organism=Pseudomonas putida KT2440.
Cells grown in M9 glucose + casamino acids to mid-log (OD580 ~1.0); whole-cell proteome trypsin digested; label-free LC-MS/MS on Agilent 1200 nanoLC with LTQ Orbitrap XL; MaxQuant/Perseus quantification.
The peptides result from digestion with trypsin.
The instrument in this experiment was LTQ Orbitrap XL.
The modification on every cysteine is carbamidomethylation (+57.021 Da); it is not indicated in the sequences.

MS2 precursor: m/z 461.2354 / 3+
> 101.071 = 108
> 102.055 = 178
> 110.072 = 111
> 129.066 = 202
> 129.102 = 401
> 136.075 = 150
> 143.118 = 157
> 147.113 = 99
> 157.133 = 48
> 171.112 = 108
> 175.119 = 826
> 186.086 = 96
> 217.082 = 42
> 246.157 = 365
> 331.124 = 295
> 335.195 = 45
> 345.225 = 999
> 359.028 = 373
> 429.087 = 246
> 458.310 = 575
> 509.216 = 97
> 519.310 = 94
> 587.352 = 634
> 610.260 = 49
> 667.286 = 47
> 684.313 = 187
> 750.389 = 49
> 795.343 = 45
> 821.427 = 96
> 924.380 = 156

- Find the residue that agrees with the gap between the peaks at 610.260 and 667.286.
  The step is 57.026; glycine (G) has residue mass 57.021 and matches it.

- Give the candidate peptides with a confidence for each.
  * KGCYTGQEIVAR (99%)

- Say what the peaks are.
  imm. Q 101.071, imm. E 102.055, imm. Y 136.075, int(VA-CO) 143.118, int(VA) 171.112, y(1) 175.119, int(GQ) 186.086, y(2) 246.157, y(3) 345.225, y(4) 458.310, b(4) 509.216, y(5) 587.352, b(5) 610.260, b(6) 667.286, b(7) 795.343, b(8) 924.380

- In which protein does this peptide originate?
  Uncharacterized protein (PP_1423, Q88MZ5), residues 209 to 220.

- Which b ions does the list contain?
  b4, b5, b6, b7 and b8.

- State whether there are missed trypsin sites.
  No cut occurred after K1, so the count is 1.